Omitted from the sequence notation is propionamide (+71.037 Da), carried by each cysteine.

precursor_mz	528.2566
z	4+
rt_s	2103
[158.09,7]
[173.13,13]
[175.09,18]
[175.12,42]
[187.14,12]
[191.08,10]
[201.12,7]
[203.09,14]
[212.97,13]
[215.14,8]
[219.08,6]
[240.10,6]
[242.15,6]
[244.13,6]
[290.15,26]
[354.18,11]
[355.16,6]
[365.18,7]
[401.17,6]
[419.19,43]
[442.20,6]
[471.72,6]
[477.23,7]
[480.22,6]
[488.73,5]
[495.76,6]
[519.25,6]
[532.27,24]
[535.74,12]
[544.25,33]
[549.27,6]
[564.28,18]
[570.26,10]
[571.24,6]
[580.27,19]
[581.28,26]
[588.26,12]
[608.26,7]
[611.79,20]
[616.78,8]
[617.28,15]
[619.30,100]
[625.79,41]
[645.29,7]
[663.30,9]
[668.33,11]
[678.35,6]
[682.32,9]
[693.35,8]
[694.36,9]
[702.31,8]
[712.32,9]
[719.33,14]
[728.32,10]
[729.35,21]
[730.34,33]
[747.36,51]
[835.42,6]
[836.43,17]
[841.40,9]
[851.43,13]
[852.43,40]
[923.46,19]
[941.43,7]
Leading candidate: KDESQGGKEQYLQSIEDR (prob. 0.99)
Modifications: none
Molecular formula: C87H140N26O35
Theoretical neutral mass: 2108.9974 Da
Precursor error: -0.1 ppm
Bonds covered: 13 of 17
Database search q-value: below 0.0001
Residues whose order the peaks leave open: K1-D2, E3-Q5, K8-E9
Annotated peaks:
  158.09 y1-NH3
  173.13 internal SI-CO
  175.12 y1
  201.12 internal SI
  242.15 internal LQ
  244.13 b2
  290.15 y2
  355.16 b3-H2O
  365.18 y6-H2O²⁺
  401.17 y3-H2O
  419.19 y3
  442.20 b4-H2O
  471.72 b9-NH3²⁺
  480.22 b9²⁺
  532.27 y4
  535.74 b10-NH3²⁺
  544.25 b10²⁺
  549.27 internal KEQY
  588.26 b5
  616.78 b11-H2O²⁺
  617.28 b11-NH3²⁺
  619.30 y5
  625.79 b11²⁺
  645.29 b6
  682.32 b12²⁺
  702.31 b7
  729.35 y6-H2O
  730.34 y6-NH3
  747.36 y6
  941.43 b9-H2O

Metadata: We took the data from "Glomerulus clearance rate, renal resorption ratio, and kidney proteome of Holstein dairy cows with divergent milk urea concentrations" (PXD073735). Material from Bos taurus was analysed. Experimental condition: strain: German Holstein; material: kidney cortex and medulla; medium: total mixed ration, 15% crude protein. The protease used was trypsin. Run on Q Exactive HF.